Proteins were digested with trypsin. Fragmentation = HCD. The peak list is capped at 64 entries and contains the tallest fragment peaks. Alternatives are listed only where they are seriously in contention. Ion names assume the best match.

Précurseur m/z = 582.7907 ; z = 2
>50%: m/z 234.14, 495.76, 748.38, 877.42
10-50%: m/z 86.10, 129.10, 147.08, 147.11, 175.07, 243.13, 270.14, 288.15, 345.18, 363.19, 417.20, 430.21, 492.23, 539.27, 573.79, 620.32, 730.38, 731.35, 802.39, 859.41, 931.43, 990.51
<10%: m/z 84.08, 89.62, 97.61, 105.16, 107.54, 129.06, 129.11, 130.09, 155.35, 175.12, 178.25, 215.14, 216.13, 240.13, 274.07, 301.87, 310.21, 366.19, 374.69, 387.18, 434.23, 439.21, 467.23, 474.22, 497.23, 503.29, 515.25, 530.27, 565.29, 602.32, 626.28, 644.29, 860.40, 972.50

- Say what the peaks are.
  147.11 y1 +K
234.14 y2 +S
363.19 y3 +E
492.23 y4 +E
620.32 y5 +K
748.38 y6 +Q
374.69 y6(2+)
877.42 y7 +E
439.21 y7(2+)
990.51 y8 +I
495.76 y8(2+)
539.27 y9(2+) +S
175.07 b2 +SS
288.15 b3 +I
417.20 b4 +E
802.39 b7 +QKE
931.43 b8 +E
129.10 y1-H2O
130.09 y1-NH3
216.13 y2-H2O
345.18 y3-H2O
474.22 y4-H2O
731.35 y6-NH3
859.41 y7-H2O
860.40 y7-NH3
430.21 y7-H2O(2+)
972.50 y8-H2O
530.27 y9-H2O(2+)
270.14 b3-H2O
147.08 a2
573.79 prec-H2O(2+)
215.14 int(IE-CO)
243.13 int(IE)
84.08 immonium K-NH3
86.10 immonium L/I

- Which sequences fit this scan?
  SSIEQKEESK
Confidence: 99%

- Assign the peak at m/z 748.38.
  That's y6 at m/z 748.38, in other words the last 6 residues (QKEESK), charge 1+.

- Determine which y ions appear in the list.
  y1, y2, y3, y4, y5, y6, y7, y8 and y9.